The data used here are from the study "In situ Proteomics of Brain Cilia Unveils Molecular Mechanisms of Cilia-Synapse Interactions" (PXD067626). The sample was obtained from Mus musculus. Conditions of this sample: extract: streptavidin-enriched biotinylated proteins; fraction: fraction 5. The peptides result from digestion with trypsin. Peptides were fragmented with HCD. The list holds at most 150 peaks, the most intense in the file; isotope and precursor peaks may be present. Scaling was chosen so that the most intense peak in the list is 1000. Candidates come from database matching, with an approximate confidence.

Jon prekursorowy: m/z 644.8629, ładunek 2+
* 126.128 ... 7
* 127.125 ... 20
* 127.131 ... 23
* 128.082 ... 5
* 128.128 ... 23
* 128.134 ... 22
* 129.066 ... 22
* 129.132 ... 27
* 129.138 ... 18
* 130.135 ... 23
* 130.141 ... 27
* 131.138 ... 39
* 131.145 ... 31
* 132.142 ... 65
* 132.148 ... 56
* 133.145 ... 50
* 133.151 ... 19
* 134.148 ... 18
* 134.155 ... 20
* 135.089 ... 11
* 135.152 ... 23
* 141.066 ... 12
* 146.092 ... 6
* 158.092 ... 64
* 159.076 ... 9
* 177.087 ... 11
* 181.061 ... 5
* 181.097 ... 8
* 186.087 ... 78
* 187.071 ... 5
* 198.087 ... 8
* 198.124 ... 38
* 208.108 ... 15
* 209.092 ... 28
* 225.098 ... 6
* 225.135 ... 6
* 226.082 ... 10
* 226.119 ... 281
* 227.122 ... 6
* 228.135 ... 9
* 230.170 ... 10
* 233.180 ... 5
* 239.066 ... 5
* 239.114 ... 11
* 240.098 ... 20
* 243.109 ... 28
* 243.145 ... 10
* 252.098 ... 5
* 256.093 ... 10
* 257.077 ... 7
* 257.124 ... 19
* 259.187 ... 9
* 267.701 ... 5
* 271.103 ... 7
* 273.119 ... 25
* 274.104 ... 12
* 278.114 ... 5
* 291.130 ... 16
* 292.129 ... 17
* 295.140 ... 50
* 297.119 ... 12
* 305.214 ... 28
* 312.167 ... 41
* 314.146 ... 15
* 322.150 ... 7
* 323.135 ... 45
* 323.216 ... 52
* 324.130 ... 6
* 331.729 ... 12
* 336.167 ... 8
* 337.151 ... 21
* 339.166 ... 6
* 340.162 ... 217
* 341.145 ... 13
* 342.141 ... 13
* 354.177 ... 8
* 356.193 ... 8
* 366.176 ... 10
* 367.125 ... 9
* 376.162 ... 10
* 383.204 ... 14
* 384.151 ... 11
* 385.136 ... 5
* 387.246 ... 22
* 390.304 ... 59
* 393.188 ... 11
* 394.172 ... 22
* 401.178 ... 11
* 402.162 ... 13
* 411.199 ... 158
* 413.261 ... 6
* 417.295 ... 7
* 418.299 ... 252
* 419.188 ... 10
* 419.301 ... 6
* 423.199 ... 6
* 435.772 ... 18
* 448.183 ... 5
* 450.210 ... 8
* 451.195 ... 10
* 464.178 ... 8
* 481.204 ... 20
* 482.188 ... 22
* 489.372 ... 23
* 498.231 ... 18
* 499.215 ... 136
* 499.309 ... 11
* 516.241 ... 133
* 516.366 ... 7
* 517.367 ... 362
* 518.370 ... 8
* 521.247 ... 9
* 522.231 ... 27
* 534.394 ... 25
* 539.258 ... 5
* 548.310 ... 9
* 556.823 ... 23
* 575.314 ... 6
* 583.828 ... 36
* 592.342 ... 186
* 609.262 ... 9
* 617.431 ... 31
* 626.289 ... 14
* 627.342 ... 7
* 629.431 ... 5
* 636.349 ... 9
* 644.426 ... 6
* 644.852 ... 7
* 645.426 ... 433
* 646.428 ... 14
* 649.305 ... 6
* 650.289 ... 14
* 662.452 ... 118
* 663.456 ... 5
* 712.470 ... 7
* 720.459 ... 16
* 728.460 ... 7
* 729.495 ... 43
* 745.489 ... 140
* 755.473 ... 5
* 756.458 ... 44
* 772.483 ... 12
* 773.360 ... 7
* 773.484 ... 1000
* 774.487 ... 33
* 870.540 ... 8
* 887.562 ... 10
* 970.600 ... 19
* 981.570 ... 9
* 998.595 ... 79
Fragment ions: y2 (177.087), y3 (291.130), y4 (419.188), y5 (516.241), b1 (418.299), b2 (517.367), b4 (773.484), b5 (870.540), b6 (998.595), y2-H2O (159.076), y3-H2O (273.119), y3-NH3 (274.104), y4-H2O (401.178), y4-NH3 (402.162), y5-H2O (498.231), y5-NH3 (499.215), y6-H2O (626.289), b4-H2O (755.473), b4-NH3 (756.458), b6-NH3 (981.570), a1 (390.304), a2 (489.372), a3 (617.431), a4 (745.489), a6 (970.600), parent-NH3++ (636.349), int(NA-CO) (158.092), int(NA) (186.087), int(QP-CO) (198.124), int(QP) (226.119), int(VQ) (228.135), int(QN) (243.109), int(QQ) (257.124), int(QNA) (314.146), int(PQN) (340.162), int(QQP) (354.177), int(VQQ) (356.193), int(PQNA) (411.199), intact tag (305.214), reporter ion (126.128), reporter ion (127.125), reporter ion (127.131), reporter ion (128.128), reporter ion (128.134), reporter ion (129.132), reporter ion (129.138), reporter ion (130.135), reporter ion (130.141), reporter ion (131.138), reporter ion (131.145), reporter ion (132.142), reporter ion (132.148), reporter ion (133.145), reporter ion (133.151), reporter ion (134.148), reporter ion (134.155), reporter ion (135.152), int(QP) isotope (227.122), b1 isotope (419.301), b2 isotope (518.370), b4 isotope (774.487)
First choice: (+304.21)-LVQQPQNAS
Match probability: 0.99
PTMs: a TMTpro tag on the N-terminus | Molecular formula: C49[13C]7H94N14[15N]2O18 | Explained intensity: 68% | Bonds covered: 6 of 8 | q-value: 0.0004 | Protein's organism: Mus musculus | Observed mass: 1287.711 Da | Order not shown by the fragments: A8-S9